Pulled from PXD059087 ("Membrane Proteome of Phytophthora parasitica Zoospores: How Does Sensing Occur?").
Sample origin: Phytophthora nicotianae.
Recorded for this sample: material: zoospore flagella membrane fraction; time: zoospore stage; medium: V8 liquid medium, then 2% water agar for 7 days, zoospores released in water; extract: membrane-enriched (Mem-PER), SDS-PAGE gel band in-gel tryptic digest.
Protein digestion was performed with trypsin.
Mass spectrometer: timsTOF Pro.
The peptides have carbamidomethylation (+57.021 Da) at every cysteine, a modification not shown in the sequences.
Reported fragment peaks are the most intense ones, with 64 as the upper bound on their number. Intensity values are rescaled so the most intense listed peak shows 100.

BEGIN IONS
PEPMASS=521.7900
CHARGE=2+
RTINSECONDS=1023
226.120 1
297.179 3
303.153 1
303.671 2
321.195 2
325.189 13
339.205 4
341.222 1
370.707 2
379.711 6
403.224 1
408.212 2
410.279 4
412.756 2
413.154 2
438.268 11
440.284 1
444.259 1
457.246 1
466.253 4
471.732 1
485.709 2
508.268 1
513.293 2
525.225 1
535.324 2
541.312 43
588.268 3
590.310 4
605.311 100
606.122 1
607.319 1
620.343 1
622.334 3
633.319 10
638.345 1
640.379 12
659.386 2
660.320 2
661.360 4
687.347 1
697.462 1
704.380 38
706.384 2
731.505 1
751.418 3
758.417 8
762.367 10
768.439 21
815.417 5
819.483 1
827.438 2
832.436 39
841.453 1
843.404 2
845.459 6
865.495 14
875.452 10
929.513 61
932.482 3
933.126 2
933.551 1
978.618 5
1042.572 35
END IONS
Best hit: LPQVPVSM[+15.9949]R
How sure: high
Chemical formula: C45H79N13O13S
Monoisotopic mass: 1041.5641 Da
Precursor mass error: +1.3 ppm
Intensity explained: 65%
Backbone bonds with an ion: 4 of 8
Measured neutral mass: 1041.565 Da
Order not fixed by the main ion series: L1-P2, V6-R9
Peaks accounted for: 303.153 = y5^2+, 321.195 = b3-H2O, 325.189 = internal-PQV, 339.205 = b3, 408.212 = y7-NH3^2+, 410.279 = a4, 438.268 = b4, 444.259 = y4-CH4SO, 535.324 = b5, 541.312 = y5-CH4SO, 605.311 = y5, 640.379 = y6-CH4SO, 687.347 = y6-NH3, 704.380 = y6, 768.439 = y7-CH4SO, 815.417 = y7-NH3, 832.436 = y7, 865.495 = y8-CH4SO, 1042.572 = parent